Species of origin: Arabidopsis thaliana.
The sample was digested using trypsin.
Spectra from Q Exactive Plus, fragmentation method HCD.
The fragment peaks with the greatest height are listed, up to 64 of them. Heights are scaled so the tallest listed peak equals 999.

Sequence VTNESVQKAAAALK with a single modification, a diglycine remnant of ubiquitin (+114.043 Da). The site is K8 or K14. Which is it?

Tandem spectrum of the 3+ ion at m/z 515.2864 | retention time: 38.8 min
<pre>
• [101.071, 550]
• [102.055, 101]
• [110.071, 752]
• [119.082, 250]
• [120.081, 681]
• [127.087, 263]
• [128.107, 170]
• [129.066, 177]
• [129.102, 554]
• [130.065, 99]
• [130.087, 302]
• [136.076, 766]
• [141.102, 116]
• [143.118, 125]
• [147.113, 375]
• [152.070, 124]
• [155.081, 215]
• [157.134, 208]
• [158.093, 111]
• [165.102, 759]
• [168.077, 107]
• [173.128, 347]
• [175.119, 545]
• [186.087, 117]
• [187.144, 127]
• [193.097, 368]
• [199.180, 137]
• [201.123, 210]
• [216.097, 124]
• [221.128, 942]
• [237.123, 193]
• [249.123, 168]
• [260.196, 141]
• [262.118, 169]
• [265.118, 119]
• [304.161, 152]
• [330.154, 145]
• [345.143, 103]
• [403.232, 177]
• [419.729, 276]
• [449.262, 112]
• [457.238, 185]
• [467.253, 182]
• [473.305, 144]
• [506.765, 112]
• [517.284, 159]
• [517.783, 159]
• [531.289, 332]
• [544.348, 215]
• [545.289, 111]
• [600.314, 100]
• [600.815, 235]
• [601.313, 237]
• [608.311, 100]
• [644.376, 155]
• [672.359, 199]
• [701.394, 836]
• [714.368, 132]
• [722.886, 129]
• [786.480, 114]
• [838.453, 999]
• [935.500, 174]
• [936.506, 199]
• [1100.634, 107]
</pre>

The position is K8, as in VTNESVQK[+114.0429]AAAALK. K8, not K14, is consistent with y_1+ at 147.113, y_5+ at 473.305 and y_6+ at 544.348.

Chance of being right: 99%
Fragment matches:
Q immonium 101.071
E immonium 102.055
y_1-H2O+ 129.102
y_1-NH3+ 130.087
y_1+ 147.113
a_2+ 173.128
b_2+ 201.123
y_2+ 260.196
y_8-NH3++ 449.262
y_5+ 473.305
y_6+ 544.348
y_12++ 672.359
y_13-NH3++ 714.368
y_13++ 722.886
y_7+ 786.480
y_10+ 1100.634